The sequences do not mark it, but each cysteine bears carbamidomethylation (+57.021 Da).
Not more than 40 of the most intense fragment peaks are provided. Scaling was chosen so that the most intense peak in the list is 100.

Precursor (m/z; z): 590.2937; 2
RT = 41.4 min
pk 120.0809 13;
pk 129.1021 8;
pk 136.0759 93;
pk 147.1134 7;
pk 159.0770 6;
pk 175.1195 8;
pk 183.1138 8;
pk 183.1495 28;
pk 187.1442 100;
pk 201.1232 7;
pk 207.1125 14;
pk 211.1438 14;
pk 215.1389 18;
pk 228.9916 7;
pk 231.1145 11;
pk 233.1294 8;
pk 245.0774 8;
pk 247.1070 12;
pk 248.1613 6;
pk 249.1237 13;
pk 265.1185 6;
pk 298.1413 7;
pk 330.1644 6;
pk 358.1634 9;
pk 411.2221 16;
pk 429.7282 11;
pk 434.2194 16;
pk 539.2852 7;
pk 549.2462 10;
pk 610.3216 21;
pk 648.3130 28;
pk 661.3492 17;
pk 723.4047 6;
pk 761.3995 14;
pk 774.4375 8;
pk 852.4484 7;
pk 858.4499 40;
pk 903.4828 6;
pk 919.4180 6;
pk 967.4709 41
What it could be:
* TGYPIVDAGMR, 0.99
PTMs: none
Chemical formula: C51H82N14O16S
Monoisotopic mass: 1178.5754 Da
Mass error: -2.2 ppm
Intensity explained: 34%
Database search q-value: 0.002
Observed mass: 1178.573 Da
Fragment annotation: 136.0759 (imm(Y)); 159.0770 (b2); 175.1195 (y1); 429.7282 (y8²⁺); 434.2194 (y4); 549.2462 (y5); 648.3130 (y6); 761.3995 (y7); 858.4499 (y8)

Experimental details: Experimental condition: organism: Metallosphaera javensis; material: whole cells; treatment: none (host monoculture). Cleavage enzyme: trypsin. Mass spectrometer: Orbitrap Exploris 480. Fragmentation method: HCD.